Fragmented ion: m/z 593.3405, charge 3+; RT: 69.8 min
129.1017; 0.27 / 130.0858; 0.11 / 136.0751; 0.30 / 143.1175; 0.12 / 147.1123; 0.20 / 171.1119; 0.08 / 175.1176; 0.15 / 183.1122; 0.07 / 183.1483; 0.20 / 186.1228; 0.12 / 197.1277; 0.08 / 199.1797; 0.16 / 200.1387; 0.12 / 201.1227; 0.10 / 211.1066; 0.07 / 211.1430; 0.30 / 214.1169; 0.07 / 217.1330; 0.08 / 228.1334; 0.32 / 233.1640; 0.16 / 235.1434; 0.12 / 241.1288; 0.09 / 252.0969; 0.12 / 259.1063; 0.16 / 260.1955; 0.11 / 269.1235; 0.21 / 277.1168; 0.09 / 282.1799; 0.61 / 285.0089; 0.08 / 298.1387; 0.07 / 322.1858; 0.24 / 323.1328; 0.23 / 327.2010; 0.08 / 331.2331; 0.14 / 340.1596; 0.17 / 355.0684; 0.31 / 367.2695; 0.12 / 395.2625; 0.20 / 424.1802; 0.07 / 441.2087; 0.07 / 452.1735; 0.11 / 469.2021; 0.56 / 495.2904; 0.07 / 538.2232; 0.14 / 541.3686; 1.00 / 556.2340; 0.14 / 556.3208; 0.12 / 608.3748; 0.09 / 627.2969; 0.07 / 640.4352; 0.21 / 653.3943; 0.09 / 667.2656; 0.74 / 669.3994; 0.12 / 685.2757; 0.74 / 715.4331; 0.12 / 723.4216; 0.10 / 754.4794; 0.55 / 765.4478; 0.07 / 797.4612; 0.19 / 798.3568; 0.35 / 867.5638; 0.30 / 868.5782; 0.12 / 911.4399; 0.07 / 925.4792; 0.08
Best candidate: [+57.0215]-NPAESEIIINVPLAIK [likely]
Observed mass: 1777.000 Da
Fragment matches:
ion	m/z
y1-H2O	129.10
y1-NH3	130.09
y1	147.11
int(PL-CO)	183.15
int(NV-CO)	186.12
int(VP)	197.13
int(IN-CO)	200.14
int(PL)	211.14
int(NV)	214.12
int(IN)	228.13
a2	241.13
b2-NH3	252.10
y2	260.20
b2	269.12
int(PLA)	282.18
int(PAE)	298.14
b3-NH3	323.13
int(INV)	327.20
y3	331.23
b3	340.16
int(PLAI)	395.26
a4	441.21
b4-NH3	452.17
b4	469.20
b5-H2O	538.22
y5	541.37
b5	556.23
int(PAESEI)	627.30
y6	640.44
b6-H2O	667.27
b6	685.28
y7	754.48
b7	798.36
y8	867.56
b8	911.44

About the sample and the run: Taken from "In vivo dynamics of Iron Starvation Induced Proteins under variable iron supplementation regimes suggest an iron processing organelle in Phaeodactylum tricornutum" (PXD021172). The sample comes from Phaeodactylum tricornutum. Sample conditions: material: cells. The enzyme used for digestion was trypsin. Acquired on Q Exactive Plus.